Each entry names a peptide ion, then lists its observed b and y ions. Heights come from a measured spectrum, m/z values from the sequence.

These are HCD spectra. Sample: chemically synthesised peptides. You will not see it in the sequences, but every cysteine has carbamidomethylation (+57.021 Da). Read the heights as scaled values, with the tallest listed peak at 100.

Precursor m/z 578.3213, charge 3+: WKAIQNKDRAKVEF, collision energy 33
166.086; 16 [y1]
295.129; 3 [y2]
315.182; 8 [b2]
386.219; 7 [b3]
617.831; 11 [y10^2+]
627.361; 24 [b5]
670.383; 6 [b11^2+]
674.373; 19 [y11^2+]
709.891; 100 [y12^2+]
749.430; 4 [y6]
773.939; 36 [y13^2+]
784.439; 8 [b13^2+]
864.457; 4 [y7]
1106.595; 5 [y9]

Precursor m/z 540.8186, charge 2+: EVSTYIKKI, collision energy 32
132.102; 15 [y1]
229.118; 35 [b2]
260.197; 46 [y2]
316.150; 4 [b3]
332.723; 6 [y5^2+]
383.247; 11 [y6^2+]
388.292; 50 [y3]
426.763; 33 [y7^2+]
475.271; 24 [b8^2+]
476.297; 11 [y8^2+]
501.376; 24 [y4]
580.261; 4 [b5]
664.439; 31 [y5]
765.487; 24 [y6]
852.519; 100 [y7]
949.535; 15 [b8]
951.587; 4 [y8]

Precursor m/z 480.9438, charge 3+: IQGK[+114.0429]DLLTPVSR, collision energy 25
175.119; 2 [y1]
229.640; 33 [y4^2+]
242.150; 13 [b2]
262.151; 3 [y2]
280.164; 13 [y5^2+]
361.219; 5 [y3]
385.214; 4 [b6^2+]
441.756; 6 [b7^2+]
458.272; 100 [y4]
492.280; 7 [b8^2+]
541.309; 2 [b4]
559.320; 42 [y5]
600.341; 8 [y10^2+]
656.336; 4 [b5]
664.370; 2 [y11^2+]
672.404; 9 [y6]
769.420; 9 [b6]
785.488; 1 [y7]
882.504; 5 [b7]
900.515; 2 [y8]
983.552; 3 [b8]

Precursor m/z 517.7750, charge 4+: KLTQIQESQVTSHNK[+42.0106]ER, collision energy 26
175.119; 3 [y1]
236.150; 2 [b4^2+]
242.186; 4 [b2]
292.692; 6 [b5^2+]
304.162; 2 [y2]
343.234; 3 [b3]
356.721; 8 [b6^2+]
363.188; 5 [y5^2+]
406.704; 7 [y6^2+]
409.874; 6 [y10^3+]
421.243; 3 [b7^2+]
457.228; 36 [y7^2+]
464.759; 3 [b8^2+]
471.293; 51 [b4]
495.574; 2 [y12^3+]
506.762; 57 [y8^2+]
570.791; 31 [y9^2+]
584.377; 40 [b5]
588.310; 11 [y4]
614.307; 81 [y10^2+]
678.829; 100 [y11^2+]
712.435; 12 [b6]
742.858; 36 [y12^2+]
799.400; 3 [y13^2+]
812.401; 8 [y6]
841.478; 9 [b7]
913.449; 18 [y7]

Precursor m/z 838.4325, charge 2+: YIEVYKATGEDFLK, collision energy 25
147.113; 31 [y1]
260.197; 19 [y2]
277.155; 62 [b2]
406.197; 100 [b3]
407.265; 31 [y3]
504.772; 4 [y9^2+]
505.266; 51 [b4]
522.292; 14 [y4]
586.303; 8 [y10^2+]
635.304; 9 [b11^2+]
635.838; 23 [y11^2+]
651.335; 5 [y5]
668.329; 19 [b5]
700.359; 98 [y12^2+]
708.356; 24 [y6]
708.838; 5 [b12^2+]
756.901; 21 [y13^2+]
796.424; 5 [b6]
809.404; 38 [y7]
867.461; 21 [b7]
880.441; 87 [y8]
968.509; 11 [b8]
1008.536; 62 [y9]
1154.573; 9 [b10]
1171.599; 85 [y10]
1269.600; 23 [b11]
1270.668; 32 [y11]
1399.710; 36 [y12]
1416.668; 14 [b12]
1529.752; 13 [b13]